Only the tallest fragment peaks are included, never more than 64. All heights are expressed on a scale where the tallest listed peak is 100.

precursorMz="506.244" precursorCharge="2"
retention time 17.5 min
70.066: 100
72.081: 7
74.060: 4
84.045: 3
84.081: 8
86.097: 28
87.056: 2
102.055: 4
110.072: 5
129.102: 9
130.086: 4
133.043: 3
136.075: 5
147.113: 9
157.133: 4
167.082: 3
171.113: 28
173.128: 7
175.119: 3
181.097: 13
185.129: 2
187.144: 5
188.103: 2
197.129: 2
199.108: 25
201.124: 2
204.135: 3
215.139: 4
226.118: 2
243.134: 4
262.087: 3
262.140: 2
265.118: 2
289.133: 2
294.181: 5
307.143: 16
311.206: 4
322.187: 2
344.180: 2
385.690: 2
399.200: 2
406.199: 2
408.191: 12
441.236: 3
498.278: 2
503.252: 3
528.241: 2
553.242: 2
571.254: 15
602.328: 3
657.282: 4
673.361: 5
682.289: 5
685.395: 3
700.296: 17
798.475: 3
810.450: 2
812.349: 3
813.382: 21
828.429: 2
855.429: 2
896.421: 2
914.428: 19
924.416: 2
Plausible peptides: {"PTIEYTC(+57.02)K": 0.99}
Theoretical neutral mass: 1010.4743 Da
Intensity explained: 81%
Bond coverage: 7 of 7
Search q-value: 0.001
Protein's organism: Nezara viridula
Assignments:
70.066: P immonium
86.097: L/I immonium
171.113: a2
199.108: b2
813.382: y6
914.428: y7
700.296: y5
307.143: y2
571.254: y4
181.097: b2-H2O
408.191: y3
147.113: y1
129.102: y1-H2O
84.081: K-NH3 immonium
136.075: Y immonium
294.181: b3-H2O
682.289: y5-H2O
187.144: int. TI-CO
130.086: y1-NH3
215.139: int. TI
243.134: int. IE
102.055: E immonium
74.060: T immonium
441.236: b4
133.043: C(cam) immonium
84.045: E-H2O immonium
262.087: int. TC(+57.02)
896.421: y7-H2O
265.118: int. YT
289.133: y2-H2O
197.129: int. TI-H2O
553.242: y4-H2O
344.180: int. TIE
406.199: int. IEY

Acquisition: Species: Nezara viridula. Recorded for this sample: material: salivary glands; sex and stage: mature female; extract: soluble protein extract, trypsin digest. Cleavage enzyme: trypsin. These spectra were measured on Q Exactive Plus.